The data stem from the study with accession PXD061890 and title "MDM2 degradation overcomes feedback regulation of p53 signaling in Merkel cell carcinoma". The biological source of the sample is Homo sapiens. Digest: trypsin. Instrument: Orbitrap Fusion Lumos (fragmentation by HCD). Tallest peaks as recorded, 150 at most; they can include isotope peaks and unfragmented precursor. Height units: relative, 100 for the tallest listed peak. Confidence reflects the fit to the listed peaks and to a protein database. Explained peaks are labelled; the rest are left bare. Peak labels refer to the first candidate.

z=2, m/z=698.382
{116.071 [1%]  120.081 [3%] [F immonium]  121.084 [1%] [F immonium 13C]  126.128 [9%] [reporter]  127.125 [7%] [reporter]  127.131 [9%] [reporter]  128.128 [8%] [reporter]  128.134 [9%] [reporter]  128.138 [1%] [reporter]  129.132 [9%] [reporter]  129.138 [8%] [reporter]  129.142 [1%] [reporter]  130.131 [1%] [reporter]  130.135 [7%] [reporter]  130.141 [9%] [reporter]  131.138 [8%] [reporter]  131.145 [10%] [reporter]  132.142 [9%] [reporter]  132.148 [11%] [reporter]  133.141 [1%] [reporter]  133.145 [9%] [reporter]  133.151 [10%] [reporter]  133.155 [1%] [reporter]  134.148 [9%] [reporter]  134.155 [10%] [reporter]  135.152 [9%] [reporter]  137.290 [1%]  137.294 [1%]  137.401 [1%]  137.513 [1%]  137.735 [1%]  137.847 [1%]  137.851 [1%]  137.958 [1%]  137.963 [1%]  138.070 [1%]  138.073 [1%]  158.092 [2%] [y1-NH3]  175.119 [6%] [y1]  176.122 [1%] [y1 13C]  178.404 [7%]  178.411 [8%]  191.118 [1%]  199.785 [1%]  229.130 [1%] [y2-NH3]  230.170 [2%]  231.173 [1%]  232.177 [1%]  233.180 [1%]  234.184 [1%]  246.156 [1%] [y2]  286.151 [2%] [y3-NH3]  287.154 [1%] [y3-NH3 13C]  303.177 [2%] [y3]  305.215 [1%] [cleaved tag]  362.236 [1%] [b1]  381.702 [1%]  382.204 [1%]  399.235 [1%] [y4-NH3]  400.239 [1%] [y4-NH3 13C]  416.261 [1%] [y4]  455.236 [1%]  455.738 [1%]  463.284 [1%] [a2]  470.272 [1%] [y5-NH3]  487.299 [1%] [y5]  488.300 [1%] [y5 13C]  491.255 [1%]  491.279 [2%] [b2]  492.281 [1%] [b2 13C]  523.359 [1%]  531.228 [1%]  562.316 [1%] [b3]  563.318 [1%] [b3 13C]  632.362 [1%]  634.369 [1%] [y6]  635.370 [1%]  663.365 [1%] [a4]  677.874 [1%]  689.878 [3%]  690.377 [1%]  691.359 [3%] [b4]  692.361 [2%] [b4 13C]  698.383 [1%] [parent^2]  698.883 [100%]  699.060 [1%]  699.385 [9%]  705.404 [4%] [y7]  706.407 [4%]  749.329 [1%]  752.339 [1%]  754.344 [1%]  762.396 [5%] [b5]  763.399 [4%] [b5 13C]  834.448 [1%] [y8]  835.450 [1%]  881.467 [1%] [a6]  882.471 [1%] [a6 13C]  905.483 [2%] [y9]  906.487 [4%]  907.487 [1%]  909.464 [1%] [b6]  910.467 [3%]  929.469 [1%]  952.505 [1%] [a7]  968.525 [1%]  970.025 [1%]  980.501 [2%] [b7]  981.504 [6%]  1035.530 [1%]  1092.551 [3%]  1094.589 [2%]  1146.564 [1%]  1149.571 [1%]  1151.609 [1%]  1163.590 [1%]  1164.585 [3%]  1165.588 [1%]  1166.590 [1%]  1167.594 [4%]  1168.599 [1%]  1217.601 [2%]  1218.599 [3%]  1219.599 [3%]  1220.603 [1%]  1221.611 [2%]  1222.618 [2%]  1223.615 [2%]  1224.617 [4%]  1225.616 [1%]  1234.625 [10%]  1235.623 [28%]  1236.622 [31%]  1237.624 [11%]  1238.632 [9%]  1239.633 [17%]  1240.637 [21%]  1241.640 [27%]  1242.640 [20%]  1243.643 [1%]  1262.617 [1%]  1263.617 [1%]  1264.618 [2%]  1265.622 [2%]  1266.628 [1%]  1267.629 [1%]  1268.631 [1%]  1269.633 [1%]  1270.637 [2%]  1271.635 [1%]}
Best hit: (+304.21)-GEAEAFAIGAR, probability 99%
Modified residues: a TMTpro tag on the N-terminus
Formula: C55[13C]7H99N15[15N]2O19
Monoisotopic mass: 1394.7479 Da
Bonds covered: 10 of 10
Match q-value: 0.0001
Organism: Homo sapiens
Observed mass: 1394.749 Da